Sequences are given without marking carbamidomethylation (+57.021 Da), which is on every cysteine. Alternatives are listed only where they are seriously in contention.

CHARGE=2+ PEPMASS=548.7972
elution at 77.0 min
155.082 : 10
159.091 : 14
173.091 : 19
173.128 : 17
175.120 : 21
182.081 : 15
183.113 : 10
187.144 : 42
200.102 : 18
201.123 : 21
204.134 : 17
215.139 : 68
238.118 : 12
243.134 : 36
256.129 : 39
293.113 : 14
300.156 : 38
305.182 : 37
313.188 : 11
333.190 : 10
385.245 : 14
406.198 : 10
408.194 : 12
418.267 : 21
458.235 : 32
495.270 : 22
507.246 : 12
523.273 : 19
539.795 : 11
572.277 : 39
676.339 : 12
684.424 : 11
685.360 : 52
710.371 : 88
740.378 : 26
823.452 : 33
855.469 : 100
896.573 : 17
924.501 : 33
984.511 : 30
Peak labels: 204.134 -> y_2; 305.182 -> y_3; 418.267 -> y_4; 710.371 -> y_6; 823.452 -> y_7; 924.501 -> y_8; 173.091 -> b_2; 155.082 -> b_2-H2O; 256.129 -> b_3-H2O; 539.795 -> parent-H2O²⁺; 406.198 -> int LYE; 507.246 -> int TLYE
What it could be:
  ATTLYEITGK - confident
Modified residues: none | Elemental formula: C49H81N11O17 | Matched intensity: 31% | Cleavages seen: 6 of 9 | From protein: biotin--[biotin carboxyl-carrier protein] ligase (birA, O66837) | Precursor neutral mass: 1095.580 Da

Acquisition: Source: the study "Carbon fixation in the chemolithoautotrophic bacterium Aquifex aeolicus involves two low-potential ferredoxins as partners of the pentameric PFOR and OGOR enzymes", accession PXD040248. The sample was prepared from Aquifex aeolicus. Protease used: trypsin. Spectra from Q Exactive, fragmentation method HCD.